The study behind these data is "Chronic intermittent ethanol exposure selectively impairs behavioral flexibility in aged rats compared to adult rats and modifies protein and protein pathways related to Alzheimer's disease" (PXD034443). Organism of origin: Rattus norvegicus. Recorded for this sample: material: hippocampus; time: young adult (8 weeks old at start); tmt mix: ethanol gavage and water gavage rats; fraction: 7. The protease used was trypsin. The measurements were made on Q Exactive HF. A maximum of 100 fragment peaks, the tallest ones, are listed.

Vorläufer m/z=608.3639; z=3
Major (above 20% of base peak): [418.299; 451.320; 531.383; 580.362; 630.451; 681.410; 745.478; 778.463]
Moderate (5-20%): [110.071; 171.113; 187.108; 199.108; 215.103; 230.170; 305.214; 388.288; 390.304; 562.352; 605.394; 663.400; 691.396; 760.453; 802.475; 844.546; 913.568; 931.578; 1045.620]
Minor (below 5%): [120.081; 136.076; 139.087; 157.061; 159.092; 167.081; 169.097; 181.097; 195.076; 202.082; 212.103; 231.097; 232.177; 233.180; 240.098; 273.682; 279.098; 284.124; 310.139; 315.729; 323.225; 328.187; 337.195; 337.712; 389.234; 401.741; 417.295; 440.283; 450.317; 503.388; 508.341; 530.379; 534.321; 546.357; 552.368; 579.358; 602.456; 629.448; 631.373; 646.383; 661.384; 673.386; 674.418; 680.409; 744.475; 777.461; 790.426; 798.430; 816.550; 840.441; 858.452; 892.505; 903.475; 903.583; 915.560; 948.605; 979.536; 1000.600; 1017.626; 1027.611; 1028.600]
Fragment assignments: 451.32 [y1 +K[+304.2071]], 580.36 [y2 +E], 681.41 [y3 +T], 778.46 [y4 +P], 892.51 [y5 +N], 979.54 [y6 +S], 418.30 [b1 +[+304.2071]-I], 531.38 [b2 +L], 630.45 [b3 +V], 745.48 [b4 +D], 844.55 [b5 +V], 931.58 [b6 +S], 1045.62 [b7 +N], 562.35 [y2-H2O], 663.40 [y3-H2O], 760.45 [y4-H2O], 913.57 [b6-H2O], 1027.61 [b7-H2O], 1028.60 [b7-NH3], 390.30 [a1], 503.39 [a2], 602.46 [a3], 816.55 [a5], 903.58 [a6], 1017.63 [a7], 169.10 [int VS-H2O], 171.11 [int PT-CO], 181.10 [int PT-H2O], 187.11 [int VS], 199.11 [int PT], 202.08 [int SN], 212.10 [int NP], 215.10 [int VD], 231.10 [int TE], 328.19 [int LVD], 305.21 [tag ion]
Candidate: [+304.2071]-ILVDVSNPTEK[+304.2071]
Assignment confidence: very high, 99%
Modifications: a TMTpro tag on the N-terminus and a TMTpro tag on K11; Theoretical neutral mass: 1822.0697 Da; Error: +0.1 ppm; Bond coverage: 10 of 10; Protein: Metalloreductase STEAP3 (Steap3, Q5RKL5); Species: Rattus norvegicus; Measured neutral mass: 1822.070 Da; Residues whose order the peaks leave open: none